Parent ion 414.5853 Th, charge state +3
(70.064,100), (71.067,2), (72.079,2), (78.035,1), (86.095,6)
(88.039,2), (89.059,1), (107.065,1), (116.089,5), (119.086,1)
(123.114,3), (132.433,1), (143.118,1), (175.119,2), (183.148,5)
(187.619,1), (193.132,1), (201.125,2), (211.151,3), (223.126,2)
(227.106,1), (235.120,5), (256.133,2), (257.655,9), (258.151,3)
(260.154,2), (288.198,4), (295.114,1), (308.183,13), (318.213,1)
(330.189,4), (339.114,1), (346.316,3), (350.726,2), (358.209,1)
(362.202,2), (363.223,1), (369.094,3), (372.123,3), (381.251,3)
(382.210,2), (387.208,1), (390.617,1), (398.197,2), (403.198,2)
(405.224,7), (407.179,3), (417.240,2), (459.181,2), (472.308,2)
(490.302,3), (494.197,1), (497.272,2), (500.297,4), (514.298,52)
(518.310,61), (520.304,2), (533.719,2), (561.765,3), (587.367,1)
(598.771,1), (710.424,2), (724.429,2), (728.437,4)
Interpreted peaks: P immonium 70.064; P immonium 13C 71.067; L/I immonium 86.095; y1 175.119; b2 235.120; y4 2+ 257.655; y2 288.198; b6 2+ 308.183; b3-H2O 330.189; int. PLGI 381.251; b4-H2O 387.208; b4 405.224; y3 417.240; y4-NH3 497.272; b5-H2O 500.297; y4 514.298; b5 518.310; b7-H2O 710.424; y6 724.429; b7 728.437
Peptide: HPLGIPIPELR
Est. probability: 99%
Modifications: none | Formula: C58H96N16O14 | Neutral mass: 1240.734 Da | Stretches of unproven order: H1-P2, L3-G4

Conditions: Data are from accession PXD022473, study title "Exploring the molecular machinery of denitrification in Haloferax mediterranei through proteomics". The material is from Haloferax mediterranei ATCC 33500. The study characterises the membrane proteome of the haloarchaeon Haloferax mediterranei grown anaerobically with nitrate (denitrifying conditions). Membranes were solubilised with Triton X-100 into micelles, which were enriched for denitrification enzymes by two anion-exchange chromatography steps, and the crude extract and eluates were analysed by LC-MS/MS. The sample: strain: R-4 (ATCC 33500); material: membrane fraction (detergent micelles); genotype: wild type; treatment: anaerobic with 50 mM nitrate (denitrifying); time: 6 days anaerobic incubation; medium: 20% salt water with 0.5% yeast extract; extract: Triton X-100 solubilised membrane proteins; method: reversed-phase peptide LC, positive ESI QTOF, Auto MS/MS. Digested with trypsin. Peptide fragmentation: CID.